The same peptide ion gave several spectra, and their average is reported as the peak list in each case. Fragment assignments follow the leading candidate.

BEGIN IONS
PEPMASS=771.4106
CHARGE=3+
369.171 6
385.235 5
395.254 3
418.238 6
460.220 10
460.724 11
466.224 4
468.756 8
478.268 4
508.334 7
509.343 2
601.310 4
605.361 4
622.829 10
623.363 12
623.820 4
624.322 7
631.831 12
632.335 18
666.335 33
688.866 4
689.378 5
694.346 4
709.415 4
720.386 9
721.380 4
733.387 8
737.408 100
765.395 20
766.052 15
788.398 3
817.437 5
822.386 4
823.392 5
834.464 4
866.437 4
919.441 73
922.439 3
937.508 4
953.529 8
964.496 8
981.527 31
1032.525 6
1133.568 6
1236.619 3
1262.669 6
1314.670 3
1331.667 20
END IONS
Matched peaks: 466.224 y4, 822.386 y7, 919.441 y8, 460.220 y8^2, 1032.525 y9, 1133.568 y10, 1331.667 y12, 666.335 y12^2, 788.398 y14^2, 395.254 b4, 508.334 b5, 623.363 b6, 737.408 b7, 834.464 b8, 981.527 b9, 605.361 b6-18, 720.386 b7-17, 817.437 b8-17, 964.496 b9-17, 1262.669 b12-18, 709.415 a7, 953.529 a9, 765.395 parent-18^3, 460.724 y8^2 iso1, 509.343 b5 iso1, 721.380 b7-17 iso1
Ranking:
#1 PLLALDNPFPTTLPENLFGDK - 0.99
Modifications: none
Monoisotopic mass: 2311.2100 Da
Backbone bonds with an ion: 11 of 20
Source protein: Protein TAB2 homolog, chloroplastic (TAB2, B4FTR7)
Residues: 227-247
Species: Zea mays
Residues whose order the peaks leave open: P1-A4, P10-T11, E15-L17, F18-K21

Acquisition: The sample was prepared from Zea mays. Acquired with CID fragmentation.